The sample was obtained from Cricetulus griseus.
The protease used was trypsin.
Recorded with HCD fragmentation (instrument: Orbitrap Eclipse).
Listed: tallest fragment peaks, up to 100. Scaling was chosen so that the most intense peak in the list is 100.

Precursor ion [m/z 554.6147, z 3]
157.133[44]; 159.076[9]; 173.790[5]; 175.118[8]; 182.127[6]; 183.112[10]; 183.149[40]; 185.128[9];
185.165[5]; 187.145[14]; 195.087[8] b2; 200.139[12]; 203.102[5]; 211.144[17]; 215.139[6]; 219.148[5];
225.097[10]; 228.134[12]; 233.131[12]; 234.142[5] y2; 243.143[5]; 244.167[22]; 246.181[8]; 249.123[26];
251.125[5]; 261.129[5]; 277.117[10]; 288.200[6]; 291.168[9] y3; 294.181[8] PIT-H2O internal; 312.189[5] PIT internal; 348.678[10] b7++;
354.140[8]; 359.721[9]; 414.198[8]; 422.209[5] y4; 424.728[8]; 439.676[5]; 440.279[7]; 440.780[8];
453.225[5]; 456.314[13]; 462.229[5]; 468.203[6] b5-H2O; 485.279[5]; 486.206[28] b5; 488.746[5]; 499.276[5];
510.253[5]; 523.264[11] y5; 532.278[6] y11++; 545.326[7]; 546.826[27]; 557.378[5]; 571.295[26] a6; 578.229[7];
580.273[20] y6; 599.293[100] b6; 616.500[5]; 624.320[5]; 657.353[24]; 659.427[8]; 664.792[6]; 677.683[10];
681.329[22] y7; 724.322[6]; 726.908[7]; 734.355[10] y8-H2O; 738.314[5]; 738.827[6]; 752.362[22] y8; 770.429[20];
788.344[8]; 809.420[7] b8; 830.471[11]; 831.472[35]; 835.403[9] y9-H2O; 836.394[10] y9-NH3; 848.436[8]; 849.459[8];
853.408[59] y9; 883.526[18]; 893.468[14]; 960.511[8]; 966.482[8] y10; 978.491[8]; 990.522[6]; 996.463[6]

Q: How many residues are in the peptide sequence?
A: 17 residues in total.

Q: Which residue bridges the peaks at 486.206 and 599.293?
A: Peak-to-peak difference 113.087; matches leucine or isoleucine (L/I), residue mass 113.084.

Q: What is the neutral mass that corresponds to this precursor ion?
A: 1660.822 Da, the result of (m/z minus 1.00728) times 3.

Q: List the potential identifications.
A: HGFSGIPITATGTMGSK (99%)

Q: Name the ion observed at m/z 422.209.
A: Identity of m/z 422.209: y4 - the last 4 residues (MGSK), charge 1+.

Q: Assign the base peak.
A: m/z 599.293 is due to b6, that is, the first 6 residues (HGFSGI), charge 1+.

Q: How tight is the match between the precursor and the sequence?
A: The deviation from the calculated m/z of 554.6154 is -1.2 ppm.

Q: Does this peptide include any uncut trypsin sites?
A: None.